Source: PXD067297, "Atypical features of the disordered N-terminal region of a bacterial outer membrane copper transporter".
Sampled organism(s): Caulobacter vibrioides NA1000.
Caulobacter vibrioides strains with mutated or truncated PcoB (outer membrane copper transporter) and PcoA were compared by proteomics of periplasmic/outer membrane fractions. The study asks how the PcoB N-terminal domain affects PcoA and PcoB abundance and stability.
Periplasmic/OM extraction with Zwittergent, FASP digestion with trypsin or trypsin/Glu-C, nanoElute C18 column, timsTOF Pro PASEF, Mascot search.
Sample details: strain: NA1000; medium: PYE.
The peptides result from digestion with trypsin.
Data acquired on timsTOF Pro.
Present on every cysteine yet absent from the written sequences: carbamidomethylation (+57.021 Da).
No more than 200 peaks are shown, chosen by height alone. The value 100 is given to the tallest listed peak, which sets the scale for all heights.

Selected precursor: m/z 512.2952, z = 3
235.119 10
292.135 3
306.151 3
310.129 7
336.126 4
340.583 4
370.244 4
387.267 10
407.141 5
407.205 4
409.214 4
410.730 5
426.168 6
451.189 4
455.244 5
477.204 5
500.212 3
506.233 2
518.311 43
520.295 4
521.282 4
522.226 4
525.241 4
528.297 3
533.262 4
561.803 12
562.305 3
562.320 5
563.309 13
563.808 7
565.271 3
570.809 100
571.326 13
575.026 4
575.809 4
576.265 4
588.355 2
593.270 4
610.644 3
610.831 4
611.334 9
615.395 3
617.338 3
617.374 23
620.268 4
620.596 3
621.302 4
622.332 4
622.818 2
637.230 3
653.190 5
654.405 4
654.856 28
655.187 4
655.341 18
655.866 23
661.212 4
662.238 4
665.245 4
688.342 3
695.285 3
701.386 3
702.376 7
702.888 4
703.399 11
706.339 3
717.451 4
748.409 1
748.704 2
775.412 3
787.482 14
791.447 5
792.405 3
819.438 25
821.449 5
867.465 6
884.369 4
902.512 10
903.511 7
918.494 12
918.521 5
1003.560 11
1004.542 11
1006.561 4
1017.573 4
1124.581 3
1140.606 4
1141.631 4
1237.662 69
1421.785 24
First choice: ILAPHTDAVVMLVR
Confidence in the match: confident, 99%
PTMs: none; Formula: C69H119N19O18S; Calculated monoisotopic mass: 1533.8701 Da; Bond coverage: 11 of 13; Neutral mass: 1533.864 Da
Identified fragments: 570.809 y10 2+, 1237.662 y11, 518.311 y4, 654.856 y12 2+, 819.438 b8, 1421.785 y13, 617.374 y5, 787.482 y7, 561.803 y10-H2O 2+, 918.494 b9, 1003.560 y9, 235.119 int. PH, 387.267 y3, 902.512 y8, 903.511 y8 M+1, 522.226 int. PHTDA, 451.189 int. PHTD, 407.205 int. APHT, 1017.573 b10, 370.244 y3-NH3, 622.332 b12-H2O 2+, 702.888 y13-NH3 2+, 1140.606 y10, 610.831 y11-NH3 2+, 562.305 y10-H2O 2+ M+1, 748.409 b7